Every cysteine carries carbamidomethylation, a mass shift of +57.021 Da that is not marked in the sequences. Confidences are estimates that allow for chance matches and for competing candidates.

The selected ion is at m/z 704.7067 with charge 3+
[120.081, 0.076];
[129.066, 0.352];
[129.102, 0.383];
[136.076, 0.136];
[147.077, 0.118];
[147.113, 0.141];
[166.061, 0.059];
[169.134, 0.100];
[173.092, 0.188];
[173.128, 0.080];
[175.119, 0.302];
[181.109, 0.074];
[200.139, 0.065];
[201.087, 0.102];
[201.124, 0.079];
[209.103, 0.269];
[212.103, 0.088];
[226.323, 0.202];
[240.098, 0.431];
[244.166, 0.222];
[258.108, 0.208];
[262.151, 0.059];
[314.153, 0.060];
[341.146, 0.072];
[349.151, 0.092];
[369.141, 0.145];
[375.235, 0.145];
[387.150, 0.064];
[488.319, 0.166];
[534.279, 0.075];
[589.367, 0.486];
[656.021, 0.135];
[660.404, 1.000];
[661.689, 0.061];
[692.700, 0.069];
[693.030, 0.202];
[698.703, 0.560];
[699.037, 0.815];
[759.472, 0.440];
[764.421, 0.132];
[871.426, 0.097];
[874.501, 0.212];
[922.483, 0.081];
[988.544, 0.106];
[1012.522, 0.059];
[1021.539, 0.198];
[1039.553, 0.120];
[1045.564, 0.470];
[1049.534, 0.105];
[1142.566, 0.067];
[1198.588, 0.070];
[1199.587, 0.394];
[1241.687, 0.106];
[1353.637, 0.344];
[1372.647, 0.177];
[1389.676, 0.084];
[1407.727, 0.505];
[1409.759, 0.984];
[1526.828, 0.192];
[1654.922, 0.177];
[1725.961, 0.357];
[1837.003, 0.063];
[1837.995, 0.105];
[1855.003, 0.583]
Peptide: EQEAKREPVGNDVATILSR 99%
Modified residues: none
Calculated mass: 2111.0971 Da
Intensity explained: 59%
Protein match: Wiskott-Aldrich syndrome protein family member (Wasf3, M0R7F3)
Order not fixed by the main ion series: R6-E7, P8-V9
Peak assignments: 173.092 [int(AT)]; 173.128 [int(LS-28)]; 175.119 [y1]; 200.139 [int(AK)]; 201.087 [int(EA)]; 201.124 [int(LS)]; 240.098 [b2-18]; 258.108 [b2]; 262.151 [y2]; 369.141 [b3-18]; 375.235 [y3]; 387.150 [b3]; 488.319 [y4]; 534.279 [b9^2]; 589.367 [y5]; 660.404 [y6]; 661.689 [y18^3]; 698.703 [precursor-18^3]; 699.037 [precursor-17^3]; 759.472 [y7]; 871.426 [b7]; 874.501 [y8]; 988.544 [y9]; 1045.564 [y10]; 1049.534 [b9-18]; 1241.687 [y12]; 1353.637 [b12]; 1526.828 [y14]; 1654.922 [y15]; 1725.961 [y16]; 1837.003 [y17-18]; 1837.995 [y17-18+i]; 1855.003 [y17]

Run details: The material is from Rattus norvegicus. Protein digestion was performed with trypsin. MS/MS acquired on Orbitrap Exploris 480.